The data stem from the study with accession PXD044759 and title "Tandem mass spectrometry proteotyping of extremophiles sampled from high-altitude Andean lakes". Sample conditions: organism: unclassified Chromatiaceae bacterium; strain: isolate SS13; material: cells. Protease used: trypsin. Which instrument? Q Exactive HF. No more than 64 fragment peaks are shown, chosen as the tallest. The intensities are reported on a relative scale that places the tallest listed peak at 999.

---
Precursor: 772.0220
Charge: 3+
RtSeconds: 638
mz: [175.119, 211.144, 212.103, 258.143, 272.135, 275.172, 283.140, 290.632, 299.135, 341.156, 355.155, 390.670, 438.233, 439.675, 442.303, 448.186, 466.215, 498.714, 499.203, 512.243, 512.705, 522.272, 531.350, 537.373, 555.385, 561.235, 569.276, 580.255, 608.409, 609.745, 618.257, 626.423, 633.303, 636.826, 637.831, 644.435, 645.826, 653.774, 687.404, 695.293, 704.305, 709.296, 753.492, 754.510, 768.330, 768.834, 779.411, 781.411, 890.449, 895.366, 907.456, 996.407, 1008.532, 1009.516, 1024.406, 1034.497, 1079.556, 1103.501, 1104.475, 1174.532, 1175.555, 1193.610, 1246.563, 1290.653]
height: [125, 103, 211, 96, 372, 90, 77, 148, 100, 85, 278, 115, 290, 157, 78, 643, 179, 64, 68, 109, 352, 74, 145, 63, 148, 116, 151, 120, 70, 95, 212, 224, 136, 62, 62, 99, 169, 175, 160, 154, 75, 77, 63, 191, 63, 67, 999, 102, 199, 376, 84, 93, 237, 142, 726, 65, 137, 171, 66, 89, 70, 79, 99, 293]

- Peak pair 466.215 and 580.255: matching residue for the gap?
  A difference of 114.040 is observed; it matches asparagine (N), residue mass 114.043.

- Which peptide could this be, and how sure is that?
  RN[Deamidated]GHNEADEPNATQPLMYQK - 0.98

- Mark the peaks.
  internal PL = 211.14; internal PN = 212.10; y2-NH3 = 258.14; b2 = 272.14; y2 = 275.17; internal PNA = 283.14; b5^2 = 290.63; b6^2 = 355.16; b7^2 = 390.67; y3 = 438.23; b8-NH3^2 = 439.68; b8^2 = 448.19; b4 = 466.22; internal PNATQ = 512.24; b9^2 = 512.71; b10^2 = 561.24; y4 = 569.28; b5 = 580.26; b11-NH3^2 = 609.75; b11^2 = 618.26; internal PLMYQ = 633.30; y11-H2O^2 = 636.83; y11^2 = 645.83; b12^2 = 653.77; b13-H2O^2 = 695.29; b13^2 = 704.31; b6 = 709.30; b14^2 = 768.33; b14^2 13C = 768.83; y6 = 779.41; y7-NH3 = 890.45; b8 = 895.37; y7 = 907.46; a9 = 996.41; y8 = 1008.53; b9 = 1024.41; y9 = 1079.56; y10 = 1193.61; y11 = 1290.65

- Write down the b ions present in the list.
  b2, b4, b5, b6, b7, b8, b9, b10, b11, b12, b13 and b14.

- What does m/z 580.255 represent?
  The ion b5 accounts for m/z 580.255: the first 5 residues (RNGHN), charge 1+.

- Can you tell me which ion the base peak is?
  Identity of m/z 779.411: y6 - the last 6 residues (PLMYQK), charge 1+.

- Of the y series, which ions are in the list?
  y2, y3, y4, y6, y7, y8, y9, y10 and y11.